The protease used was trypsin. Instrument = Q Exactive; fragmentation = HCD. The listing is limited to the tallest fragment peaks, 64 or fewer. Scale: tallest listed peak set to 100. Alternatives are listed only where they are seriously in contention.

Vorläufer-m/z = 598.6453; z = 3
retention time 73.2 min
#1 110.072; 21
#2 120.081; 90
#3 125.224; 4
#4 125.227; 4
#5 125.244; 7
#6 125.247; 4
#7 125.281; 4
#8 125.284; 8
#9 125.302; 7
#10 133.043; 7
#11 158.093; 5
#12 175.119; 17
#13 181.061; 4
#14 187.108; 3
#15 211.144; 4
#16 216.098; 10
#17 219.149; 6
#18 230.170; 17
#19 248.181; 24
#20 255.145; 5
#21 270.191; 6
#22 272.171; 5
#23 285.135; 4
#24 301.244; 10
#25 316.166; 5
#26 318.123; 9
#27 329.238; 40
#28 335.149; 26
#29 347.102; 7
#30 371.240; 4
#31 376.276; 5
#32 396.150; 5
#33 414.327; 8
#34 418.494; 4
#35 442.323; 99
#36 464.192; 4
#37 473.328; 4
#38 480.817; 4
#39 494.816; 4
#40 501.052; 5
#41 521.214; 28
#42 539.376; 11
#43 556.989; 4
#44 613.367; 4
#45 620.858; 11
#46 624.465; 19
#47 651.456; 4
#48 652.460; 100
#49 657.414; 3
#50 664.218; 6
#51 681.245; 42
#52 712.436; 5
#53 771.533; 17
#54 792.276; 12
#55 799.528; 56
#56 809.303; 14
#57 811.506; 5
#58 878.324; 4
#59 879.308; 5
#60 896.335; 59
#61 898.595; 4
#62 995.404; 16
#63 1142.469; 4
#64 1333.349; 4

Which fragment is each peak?
175.119 y1
335.149 y2
464.192 y3
521.214 y4
681.245 y5
809.303 y6
896.335 y7
995.404 y8
1142.469 y9
329.238 b1
442.323 b2
539.376 b3
652.460 b4
799.528 b5
898.595 b6
158.093 y1-17
318.123 y2-17
664.218 y5-17
792.276 y6-17
396.150 y6-18^2+
878.324 y7-18
879.308 y7-17
301.244 a1
414.327 a2
624.465 a4
771.533 a5
187.108 internal VS
211.144 internal IP
216.098 internal SQ
347.102 internal C(+57.02)GE
120.081 imm(F)
133.043 imm(C(cam))
230.170 cleaved tag

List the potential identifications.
{"(+229.16)-VIPLFVSQC(+57.02)GEC(+57.02)R": 0.99}

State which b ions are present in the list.
b1, b2, b3, b4, b5 and b6.

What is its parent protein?
Alcohol dehydrogenase 8b (LOC115543782, A0A8C5CKV0), residues 136 to 148.

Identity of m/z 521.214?
At m/z 521.214 the ion is y4, which denotes the last 4 residues (GECR), charge 1+.

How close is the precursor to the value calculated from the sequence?
The theoretical m/z is 598.6462, which gives an error of -1.5 ppm.